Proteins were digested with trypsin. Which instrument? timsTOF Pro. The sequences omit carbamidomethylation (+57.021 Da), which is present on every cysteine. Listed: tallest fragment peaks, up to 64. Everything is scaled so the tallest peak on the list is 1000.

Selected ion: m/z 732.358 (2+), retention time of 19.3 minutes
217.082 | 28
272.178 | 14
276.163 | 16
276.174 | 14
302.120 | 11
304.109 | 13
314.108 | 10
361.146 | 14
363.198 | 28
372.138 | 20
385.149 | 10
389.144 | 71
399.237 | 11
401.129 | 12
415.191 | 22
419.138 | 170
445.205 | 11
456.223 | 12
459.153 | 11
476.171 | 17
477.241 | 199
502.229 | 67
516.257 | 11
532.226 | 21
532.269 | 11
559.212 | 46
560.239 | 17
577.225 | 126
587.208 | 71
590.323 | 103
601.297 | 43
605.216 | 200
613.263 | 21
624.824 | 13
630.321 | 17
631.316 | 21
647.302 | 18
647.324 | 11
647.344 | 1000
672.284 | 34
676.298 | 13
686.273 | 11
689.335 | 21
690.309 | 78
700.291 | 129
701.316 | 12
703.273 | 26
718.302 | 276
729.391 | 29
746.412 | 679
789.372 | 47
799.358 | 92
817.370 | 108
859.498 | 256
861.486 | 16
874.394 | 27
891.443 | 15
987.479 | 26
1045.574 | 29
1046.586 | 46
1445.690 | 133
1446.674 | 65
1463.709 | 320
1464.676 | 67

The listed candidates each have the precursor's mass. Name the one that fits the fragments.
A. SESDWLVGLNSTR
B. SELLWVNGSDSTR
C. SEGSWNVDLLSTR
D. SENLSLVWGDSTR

Answer: A, SESDWLVGLNSTR. Count of matched b and y ions: 16 for A, 3 for B, 3 for C and 3 for D.

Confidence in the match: secure, 99%
Assigned peaks: y6 = 647.344 | y7 = 746.412 | precursor = 1463.709 | b6 = 718.302 | y8 = 859.498 | b5 = 605.216 | y4 = 477.241 | b4 = 419.138 | b6-H2O = 700.291 | a5 = 577.225 | b7 = 817.370 | y5 = 590.323 | b7-H2O = 799.358 | a6 = 690.309 | int. SDW = 389.144 | b5-H2O = 587.208 | int. SDWL = 502.229 | a7 = 789.372 | y9 = 1045.574 | y7-NH3 = 729.391 | y3 = 363.198 | b2 = 217.082 | b8 = 874.394 | b9 = 987.479 | y6-NH3 = 630.321 | y2 = 276.163 | b3 = 304.109 | b4-H2O = 401.129 | int. WLV = 399.237